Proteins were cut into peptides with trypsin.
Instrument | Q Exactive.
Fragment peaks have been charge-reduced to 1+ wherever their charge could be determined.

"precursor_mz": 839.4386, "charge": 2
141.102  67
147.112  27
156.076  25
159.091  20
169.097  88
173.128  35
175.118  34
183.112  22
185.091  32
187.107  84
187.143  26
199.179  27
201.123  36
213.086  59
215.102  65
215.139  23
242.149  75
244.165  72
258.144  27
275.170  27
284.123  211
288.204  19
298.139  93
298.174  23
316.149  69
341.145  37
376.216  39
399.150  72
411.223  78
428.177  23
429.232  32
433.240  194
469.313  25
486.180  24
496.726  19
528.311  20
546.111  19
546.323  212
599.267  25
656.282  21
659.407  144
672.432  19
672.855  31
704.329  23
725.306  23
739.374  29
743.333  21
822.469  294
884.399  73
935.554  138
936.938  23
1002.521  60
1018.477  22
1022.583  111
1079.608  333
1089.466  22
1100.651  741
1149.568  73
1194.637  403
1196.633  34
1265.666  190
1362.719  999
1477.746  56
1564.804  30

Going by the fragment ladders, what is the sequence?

The uncharged mass of the precursor at m/z 839.4386 (2+) is 1676.863 Da.

From the C-terminus, the y series, with water plus one proton (19.018) as its origin:
y1 147.112: +128.094 = K
y2 275.170: +128.058 = Q
y3 376.216: +101.046 = T
y4 433.240: +57.024 = G
y5 546.323: +113.083 = L/I
y6 659.407: +113.084 = L/I
y7 822.469: +163.062 = Y
y8 935.554: +113.085 = L/I
y9 1022.583: +87.029 = S
y10 1079.608: +57.025 = G
y11 1194.637: +115.029 = D
y12 1265.666: +71.029 = A
y13 1362.719: +97.053 = P
y14 1477.746: +115.027 = D
Mass difference, last y ion to MH+: 200.12 = a gap consistent with L/I + S, or T + V

b series, read from the N-terminus, beginning at a proton (1.007):
b2 201.123: +200.116 = a gap consistent with L/I + S, or T + V
b3 316.149: +115.026 = D
b ion 599.267: +283.118 = a gap consistent with P + W
b ion 656.282: +57.015 = G

Partial sequence: [200.116]DPADGSLYLLGTQK. L stands for leucine or isoleucine, which have the same mass.

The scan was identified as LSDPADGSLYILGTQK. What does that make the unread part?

200.116 = LS (calculated 200.116)
Peptide mass: 1676.862 Da (calculated).

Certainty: 0.99
Peak labels: internal PA-28 at 141.102, y1 at 147.112, internal PA at 169.097, a2 at 173.128, b2-18 at 183.112, internal DP-28 at 185.091, b2 at 201.123, internal DP at 213.086, y2-17 at 258.144, y2 at 275.170, internal DPA at 284.123, b3-18 at 298.139, b3 at 316.149, internal PADG at 341.145, y3 at 376.216, internal DPAD at 399.150, internal PADGS at 428.177, y4 at 433.240, y5-18 at 528.311, y5 at 546.323, b6 at 599.267, b7 at 656.282, y6 at 659.407, y13-18^2 at 672.855, b8-18 at 725.306, y14^2 at 739.374, y7 at 822.469, y8 at 935.554, y9 at 1022.583, y10 at 1079.608, y11 at 1194.637, y12 at 1265.666, y13 at 1362.719, y14 at 1477.746